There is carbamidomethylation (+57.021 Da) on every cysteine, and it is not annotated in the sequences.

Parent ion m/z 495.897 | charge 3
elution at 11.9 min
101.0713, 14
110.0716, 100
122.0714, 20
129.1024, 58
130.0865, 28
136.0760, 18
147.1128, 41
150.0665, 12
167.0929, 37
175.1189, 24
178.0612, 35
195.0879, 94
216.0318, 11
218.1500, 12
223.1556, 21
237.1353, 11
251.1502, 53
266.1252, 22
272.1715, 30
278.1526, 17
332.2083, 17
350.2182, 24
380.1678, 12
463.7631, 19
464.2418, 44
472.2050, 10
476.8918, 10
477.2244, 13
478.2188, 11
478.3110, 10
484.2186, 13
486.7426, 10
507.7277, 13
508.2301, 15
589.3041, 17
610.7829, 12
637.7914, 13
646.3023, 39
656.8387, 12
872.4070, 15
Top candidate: GHAGGPHSNQHQMK (0.99)
Modifications: none | Formula: C60H92N24O19S | Matched intensity: 55% | Cleavages seen: 8 of 13 | Protein match: Dystrobrevin beta (DTNB, O60941) | Taxon: Homo sapiens | Precursor neutral mass: 1484.669 Da | Residues the ladder does not order: S8-Q12
Assignments: 101.07 is Q immonium; 110.07 is H immonium; 129.10 is y1-H2O; 130.09 is y1-NH3; 147.11 is y1; 167.09 is a2; 195.09 is b2; 266.13 is b3; 278.15 is y2; 380.17 is b5; 476.89 is y13+++; 477.22 is b6; 508.23 is int NQHQ; 610.78 is y11++; 637.79 is y12-NH3++; 646.30 is y12++; 872.41 is y7

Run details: This one is from Homo sapiens. Sample conditions: material: cell line; strain: A2780. The digest was prepared with trypsin. Spectra were acquired by HCD fragmentation.